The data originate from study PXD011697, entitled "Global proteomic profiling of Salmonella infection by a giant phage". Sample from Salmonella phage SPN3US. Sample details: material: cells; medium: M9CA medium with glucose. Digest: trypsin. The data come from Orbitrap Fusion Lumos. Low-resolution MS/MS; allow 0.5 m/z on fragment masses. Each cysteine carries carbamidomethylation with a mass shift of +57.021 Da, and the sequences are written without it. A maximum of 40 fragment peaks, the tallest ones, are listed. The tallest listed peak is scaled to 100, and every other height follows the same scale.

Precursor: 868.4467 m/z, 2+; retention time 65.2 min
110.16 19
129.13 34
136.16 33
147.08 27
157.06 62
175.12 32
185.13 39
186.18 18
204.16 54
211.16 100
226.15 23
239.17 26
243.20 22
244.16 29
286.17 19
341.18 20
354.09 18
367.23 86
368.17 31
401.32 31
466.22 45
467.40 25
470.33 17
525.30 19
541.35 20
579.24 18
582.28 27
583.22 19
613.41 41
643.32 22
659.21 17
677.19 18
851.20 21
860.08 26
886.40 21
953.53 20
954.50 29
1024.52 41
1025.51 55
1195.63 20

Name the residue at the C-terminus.
Lysine (K).

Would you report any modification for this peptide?
The answer is no.

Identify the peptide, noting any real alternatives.
ALENNGIASDATLVYGK
Probability correct: 0.99
Also possible: -

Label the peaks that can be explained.
* 129.13 = y1-18
* 136.16 = Imm-Y
* 147.08 = y1
* 157.06 = a2
* 185.13 = b2
* 204.16 = y2
* 286.17 = a3
* 367.23 = y3
* 466.22 = y4
* 525.30 = b5-17
* 579.24 = y5
* 582.28 = b6-17
* 953.53 = y9
* 1024.52 = y10

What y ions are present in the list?
y1, y2, y3, y4, y5, y9 and y10.

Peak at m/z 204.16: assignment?
m/z 204.16 corresponds to y2, i.e. the last 2 residues (GK), charge 1+.

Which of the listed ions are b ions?
b2.

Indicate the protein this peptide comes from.
Uncharacterized protein (SPN3US_0170, G5DER3), residues 426 to 442.